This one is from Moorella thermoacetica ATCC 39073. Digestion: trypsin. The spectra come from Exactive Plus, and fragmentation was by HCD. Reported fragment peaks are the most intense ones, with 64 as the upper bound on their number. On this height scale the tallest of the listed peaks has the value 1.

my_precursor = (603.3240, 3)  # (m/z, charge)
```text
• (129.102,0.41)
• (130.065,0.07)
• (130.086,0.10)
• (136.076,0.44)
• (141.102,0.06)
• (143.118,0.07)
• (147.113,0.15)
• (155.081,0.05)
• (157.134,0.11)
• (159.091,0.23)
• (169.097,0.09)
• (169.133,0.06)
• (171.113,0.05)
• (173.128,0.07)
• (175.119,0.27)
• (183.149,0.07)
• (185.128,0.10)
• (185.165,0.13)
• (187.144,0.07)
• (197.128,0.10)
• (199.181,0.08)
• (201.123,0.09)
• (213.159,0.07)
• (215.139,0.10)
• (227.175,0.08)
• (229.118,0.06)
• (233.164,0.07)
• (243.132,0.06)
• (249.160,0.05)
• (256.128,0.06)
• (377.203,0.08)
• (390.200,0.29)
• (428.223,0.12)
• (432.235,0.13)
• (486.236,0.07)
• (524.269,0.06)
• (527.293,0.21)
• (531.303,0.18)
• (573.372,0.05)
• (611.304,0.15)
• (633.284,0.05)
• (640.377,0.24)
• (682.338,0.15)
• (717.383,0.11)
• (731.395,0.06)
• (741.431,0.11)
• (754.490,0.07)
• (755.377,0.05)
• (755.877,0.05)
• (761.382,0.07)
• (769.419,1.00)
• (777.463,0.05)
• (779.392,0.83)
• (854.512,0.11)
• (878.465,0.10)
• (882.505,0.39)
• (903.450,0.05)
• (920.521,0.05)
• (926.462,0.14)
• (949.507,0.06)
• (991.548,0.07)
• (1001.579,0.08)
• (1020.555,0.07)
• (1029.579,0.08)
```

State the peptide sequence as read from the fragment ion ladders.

For the precursor at m/z 603.3240 in charge state 3+, the neutral mass is 1806.950 Da.

Here is the y series, read from the C-terminus and starting from water plus a proton (19.018):
y1 147.113: +128.095 = K
y3 377.203: +230.090 = possibly E + T, or M + V
y4 524.269: +147.066 = F
y5 611.304: +87.035 = S
y6 682.338: +71.034 = A
y7 779.392: +97.054 = P
y8 926.462: +147.070 = F
Beyond the last y ion, up to the whole peptide (MH+): 881.50 = an unresolved gap

With a proton (1.007) as the starting point, the b ladder from the N-terminus reads:
b? 428.223: +427.216 = an unresolved gap
b? 527.293: +99.070 = V
b? 640.377: +113.084 = L/I
b? 769.419: +129.042 = E
b? 882.505: +113.086 = L/I
b? 1029.579: +147.074 = F

These singly charged ions give only part of the sequence: [427.216]VLELFPASF[230.090]K. L stands for leucine or isoleucine, which have the same mass.

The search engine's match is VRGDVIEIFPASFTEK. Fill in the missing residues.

Gap 427.216 -> VRGD (427.218)
Gap 230.090 -> TE (230.090)
Calculated mass 1806.952 Da; observed 1806.950 Da.

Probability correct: 0.99
Fragment annotation: 147.113 = y1 +K | 377.203 = y3 +TE | 524.269 = y4 +F | 611.304 = y5 +S | 682.338 = y6 +A | 779.392 = y7 +P | 390.200 = y7++ | 926.462 = y8 +F | 428.223 = b4 | 527.293 = b5 +V | 640.377 = b6 +I | 769.419 = b7 +E | 882.505 = b8 +I | 1029.579 = b9 +F | 129.102 = y1-H2O | 130.086 = y1-NH3 | 761.382 = y7-H2O | 854.512 = a8 | 1001.579 = a9 | 141.102 = internal PA-CO | 169.097 = internal PA | 185.165 = internal VI-CO | 213.159 = internal VI | 215.139 = internal IE-CO | 243.132 = internal IE | 256.128 = internal PAS | 633.284 = internal PASFTE